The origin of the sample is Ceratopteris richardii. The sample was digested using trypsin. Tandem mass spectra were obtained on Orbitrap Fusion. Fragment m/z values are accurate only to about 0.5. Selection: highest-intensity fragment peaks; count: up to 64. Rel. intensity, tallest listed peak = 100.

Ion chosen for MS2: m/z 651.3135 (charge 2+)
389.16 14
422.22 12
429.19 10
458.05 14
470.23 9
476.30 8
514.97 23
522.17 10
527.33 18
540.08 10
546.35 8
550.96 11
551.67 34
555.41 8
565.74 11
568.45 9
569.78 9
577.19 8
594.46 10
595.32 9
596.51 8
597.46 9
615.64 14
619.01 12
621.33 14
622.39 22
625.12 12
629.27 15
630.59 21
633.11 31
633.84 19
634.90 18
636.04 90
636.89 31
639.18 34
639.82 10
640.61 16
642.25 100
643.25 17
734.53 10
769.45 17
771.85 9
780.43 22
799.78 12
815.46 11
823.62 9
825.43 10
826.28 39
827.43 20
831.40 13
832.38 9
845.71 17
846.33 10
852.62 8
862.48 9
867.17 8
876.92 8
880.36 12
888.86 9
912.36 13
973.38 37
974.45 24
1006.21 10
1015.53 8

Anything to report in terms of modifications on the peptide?
Yes. To be listed: oxidation on M11.

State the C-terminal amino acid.
Residue: lysine (K).

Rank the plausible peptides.
GASIFGFAEGM(+15.99)AK
Reliability: almost certain

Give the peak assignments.
* 422.22 = y4
* 476.30 = b5
* 622.39 = y6
* 642.25 = precursor-H2O++
* 769.45 = y7
* 826.28 = y8
* 827.43 = y8 iso1
* 862.48 = b9-H2O
* 880.36 = b9
* 973.38 = y9
* 974.45 = y9 iso1